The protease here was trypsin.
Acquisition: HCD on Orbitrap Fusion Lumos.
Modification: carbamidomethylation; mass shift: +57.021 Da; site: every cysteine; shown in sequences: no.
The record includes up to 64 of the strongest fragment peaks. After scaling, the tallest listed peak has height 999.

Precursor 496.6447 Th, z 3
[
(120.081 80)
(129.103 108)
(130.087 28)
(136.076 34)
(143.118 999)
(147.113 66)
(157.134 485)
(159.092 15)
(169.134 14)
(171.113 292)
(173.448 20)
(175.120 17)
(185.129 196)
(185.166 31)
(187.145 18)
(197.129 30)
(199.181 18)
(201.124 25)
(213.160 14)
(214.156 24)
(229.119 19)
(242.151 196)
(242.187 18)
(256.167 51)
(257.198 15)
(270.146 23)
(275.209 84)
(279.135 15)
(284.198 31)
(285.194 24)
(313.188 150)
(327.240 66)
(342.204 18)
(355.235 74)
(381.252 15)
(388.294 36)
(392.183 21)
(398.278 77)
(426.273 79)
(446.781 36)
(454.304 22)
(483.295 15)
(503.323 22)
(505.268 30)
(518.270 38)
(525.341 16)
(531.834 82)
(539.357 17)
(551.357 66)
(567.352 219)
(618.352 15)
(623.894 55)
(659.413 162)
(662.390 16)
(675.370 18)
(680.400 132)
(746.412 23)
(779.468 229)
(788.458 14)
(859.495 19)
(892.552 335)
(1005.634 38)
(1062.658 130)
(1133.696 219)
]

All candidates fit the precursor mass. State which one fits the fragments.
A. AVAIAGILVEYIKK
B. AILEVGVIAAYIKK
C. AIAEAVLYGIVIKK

AVAIAGILVEYIKK, candidate A. The number of matched b and y ions is 21 for A, 5 for B and 5 for C.

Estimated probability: 99%
Identified fragments: 147.113 [y1], 275.209 [y2], 388.294 [y3], 551.357 [y4], 680.400 [y5], 779.468 [y6], 892.552 [y7], 446.781 [y7++], 1005.634 [y8], 503.323 [y8++], 1062.658 [y9], 531.834 [y9++], 1133.696 [y10], 567.352 [y10++], 623.894 [y11++], 659.413 [y12++], 171.113 [b2], 242.151 [b3], 355.235 [b4], 426.273 [b5], 483.295 [b6], 129.103 [y1-H2O], 130.087 [y1-NH3], 257.198 [y2-H2O], 662.390 [y5-H2O], 143.118 [a2], 214.156 [a3], 327.240 [a4], 398.278 [a5], 157.134 [AI-CO internal], 185.129 [AI internal], 185.166 [LV-CO internal], 201.124 [VE-CO internal], 213.160 [LV internal], 229.119 [VE internal], 242.187 [IK internal], 256.167 [AIA internal], 284.198 [VAI internal], 313.188 [AIAG internal], 342.204 [LVE internal], 392.183 [VEY internal], 505.268 [LVEY internal], 136.076 [immonium Y]